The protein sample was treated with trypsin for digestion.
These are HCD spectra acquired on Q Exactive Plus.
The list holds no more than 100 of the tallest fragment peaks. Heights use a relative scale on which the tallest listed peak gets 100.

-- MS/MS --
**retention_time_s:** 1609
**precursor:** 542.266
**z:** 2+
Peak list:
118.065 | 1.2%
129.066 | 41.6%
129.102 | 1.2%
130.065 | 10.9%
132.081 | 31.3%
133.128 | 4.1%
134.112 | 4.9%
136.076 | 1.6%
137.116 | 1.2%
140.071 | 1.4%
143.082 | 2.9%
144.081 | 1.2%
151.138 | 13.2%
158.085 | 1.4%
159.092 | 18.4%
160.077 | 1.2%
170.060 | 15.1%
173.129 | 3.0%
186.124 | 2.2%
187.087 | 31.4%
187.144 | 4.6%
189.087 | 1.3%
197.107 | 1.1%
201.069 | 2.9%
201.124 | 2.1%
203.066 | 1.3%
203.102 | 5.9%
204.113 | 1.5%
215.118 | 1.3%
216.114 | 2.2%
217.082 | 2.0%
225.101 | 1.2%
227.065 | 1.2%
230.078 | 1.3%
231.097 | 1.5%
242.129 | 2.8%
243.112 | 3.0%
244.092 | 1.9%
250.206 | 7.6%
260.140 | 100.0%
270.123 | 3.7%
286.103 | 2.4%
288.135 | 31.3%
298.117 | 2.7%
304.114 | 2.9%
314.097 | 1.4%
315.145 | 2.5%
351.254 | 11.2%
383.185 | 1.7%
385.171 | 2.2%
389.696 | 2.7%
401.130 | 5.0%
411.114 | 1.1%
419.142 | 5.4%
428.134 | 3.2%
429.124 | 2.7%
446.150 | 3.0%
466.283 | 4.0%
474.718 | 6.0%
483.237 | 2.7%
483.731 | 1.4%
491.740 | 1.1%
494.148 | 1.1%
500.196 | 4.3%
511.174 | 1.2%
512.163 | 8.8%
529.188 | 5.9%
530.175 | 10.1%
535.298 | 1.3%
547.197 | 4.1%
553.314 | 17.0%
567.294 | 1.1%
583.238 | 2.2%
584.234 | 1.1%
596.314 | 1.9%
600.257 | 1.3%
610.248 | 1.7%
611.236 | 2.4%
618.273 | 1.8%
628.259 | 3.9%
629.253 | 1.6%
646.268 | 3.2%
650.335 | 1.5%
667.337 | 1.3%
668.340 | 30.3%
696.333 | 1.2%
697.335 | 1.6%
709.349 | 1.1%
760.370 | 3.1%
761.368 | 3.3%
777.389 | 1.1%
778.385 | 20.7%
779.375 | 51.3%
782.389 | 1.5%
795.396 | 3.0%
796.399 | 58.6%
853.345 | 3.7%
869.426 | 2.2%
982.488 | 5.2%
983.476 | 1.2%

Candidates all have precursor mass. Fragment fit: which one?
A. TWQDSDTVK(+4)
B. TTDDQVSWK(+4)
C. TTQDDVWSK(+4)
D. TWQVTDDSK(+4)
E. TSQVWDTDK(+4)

Option A. Matching b and y ions: 10 for A, 4 for B, 4 for C, 6 for D and 4 for E.

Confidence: 99%
What each peak is:
- y1-18, 133.13
- y1-17, 134.11
- y1, 151.14
- W immonium, 159.09
- internal TV-28, 173.13
- internal DT-28, 189.09
- internal TV, 201.12
- internal DS, 203.07
- internal DT, 217.08
- internal QD, 244.09
- y2, 250.21
- a2, 260.14
- b2-18, 270.12
- internal SDT-18, 286.10
- b2, 288.14
- internal SDT, 304.11
- internal WQ, 315.15
- y3, 351.25
- y7-18^2+, 389.70
- internal DSDT, 419.14
- internal QDSD, 446.15
- y4, 466.28
- y8^2+, 491.74
- y5-18, 535.30
- y5, 553.31
- y6-18, 650.34
- y6, 668.34
- y7-18, 778.39
- y7-17, 779.38
- y7, 796.40
- y8, 982.49